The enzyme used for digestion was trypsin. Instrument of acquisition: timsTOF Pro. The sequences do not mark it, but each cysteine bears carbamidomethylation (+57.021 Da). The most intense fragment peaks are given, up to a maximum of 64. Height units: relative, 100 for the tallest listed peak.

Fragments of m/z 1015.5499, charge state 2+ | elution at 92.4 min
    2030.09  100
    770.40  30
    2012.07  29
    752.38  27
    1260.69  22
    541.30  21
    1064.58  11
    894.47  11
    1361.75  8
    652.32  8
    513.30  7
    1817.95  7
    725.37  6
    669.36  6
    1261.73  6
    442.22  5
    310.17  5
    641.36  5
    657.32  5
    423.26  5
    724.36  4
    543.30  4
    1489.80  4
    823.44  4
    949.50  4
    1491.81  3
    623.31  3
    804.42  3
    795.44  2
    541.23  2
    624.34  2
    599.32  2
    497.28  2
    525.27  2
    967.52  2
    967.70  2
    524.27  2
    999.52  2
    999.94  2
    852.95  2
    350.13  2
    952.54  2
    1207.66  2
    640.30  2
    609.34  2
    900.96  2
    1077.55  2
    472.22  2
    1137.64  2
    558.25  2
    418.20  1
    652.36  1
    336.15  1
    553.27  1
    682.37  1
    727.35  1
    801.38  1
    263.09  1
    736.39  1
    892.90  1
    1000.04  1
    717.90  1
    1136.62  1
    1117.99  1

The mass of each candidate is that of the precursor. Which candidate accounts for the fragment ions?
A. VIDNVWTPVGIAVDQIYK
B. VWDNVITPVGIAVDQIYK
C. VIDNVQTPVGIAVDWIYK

The peptide is VIDNVQTPVGIAVDWIYK (C). The counts of b and y ions that match are 7 for A, 3 for B and 17 for C.

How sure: near certain
Explained peaks: 310.17 y2, 423.26 y3, 442.22 b4, 513.30 a5, 524.27 b5-NH3, 541.30 b5, 609.34 y4, 641.36 a6, 652.32 b6-NH3, 669.36 b6, 724.36 y5, 736.39 y13-H2O^2+, 770.40 b7, 823.44 y6, 894.47 y7, 900.96 y16-NH3^2+, 949.50 b9-NH3, 1064.58 y9, 1136.62 b11, 1207.66 b12, 1260.69 y11, 1361.75 y12, 1489.80 y13, 1817.95 y16, 2030.09 p